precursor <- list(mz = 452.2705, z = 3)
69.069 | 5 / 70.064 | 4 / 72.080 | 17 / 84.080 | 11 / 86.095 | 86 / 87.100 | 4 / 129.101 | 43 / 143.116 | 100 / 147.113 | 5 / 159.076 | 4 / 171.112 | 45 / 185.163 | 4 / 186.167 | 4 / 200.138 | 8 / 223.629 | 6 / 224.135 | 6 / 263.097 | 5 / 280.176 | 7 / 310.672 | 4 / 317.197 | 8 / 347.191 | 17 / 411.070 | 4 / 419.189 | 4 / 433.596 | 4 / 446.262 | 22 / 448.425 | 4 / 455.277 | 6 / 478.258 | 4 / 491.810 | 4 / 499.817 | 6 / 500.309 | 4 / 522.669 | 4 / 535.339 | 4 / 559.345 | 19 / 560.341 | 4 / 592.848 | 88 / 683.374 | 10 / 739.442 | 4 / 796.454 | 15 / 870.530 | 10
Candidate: GLDAKPTILVAEK [firm]
Mods: none
Formula: C61H107N15O19
Calculated monoisotopic mass: 1353.7868 Da
Error: +2.1 ppm
Matched intensity: 86%
Cleavages seen: 9 of 12
Specificity: one end was not made by the enzyme
Stretches of unproven order: G1-L2, P6-T7, A11-E12
Fragment assignments:
* 143.116 = a2
* 592.848 = y11²⁺
* 86.095 = immonium L/I
* 171.112 = b2
* 129.101 = y1-H2O
* 446.262 = y4
* 559.345 = y5
* 347.191 = y3
* 72.080 = immonium V
* 796.454 = b8
* 84.080 = immonium K-NH3
* 870.530 = y8
* 683.374 = b7
* 200.138 = internal-AK
* 280.176 = y5²⁺
* 455.277 = b9²⁺
* 499.817 = y9²⁺
* 147.113 = y1
* 535.339 = y10²⁺
* 70.064 = immonium P
* 87.100 = immonium L/I isotope

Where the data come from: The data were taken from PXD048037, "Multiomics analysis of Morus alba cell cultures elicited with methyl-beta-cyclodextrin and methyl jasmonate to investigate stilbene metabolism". organism=Morus alba. Experimental condition: material: suspension culture cells; extract: total protein, phenol extraction, tryptic digest; treatment: control (unelicited); time: 24 h. Proteolytic enzyme: trypsin. The measurements used 6550 iFunnel Q-TOF LC/MS as the mass spectrometer and CID for fragmentation.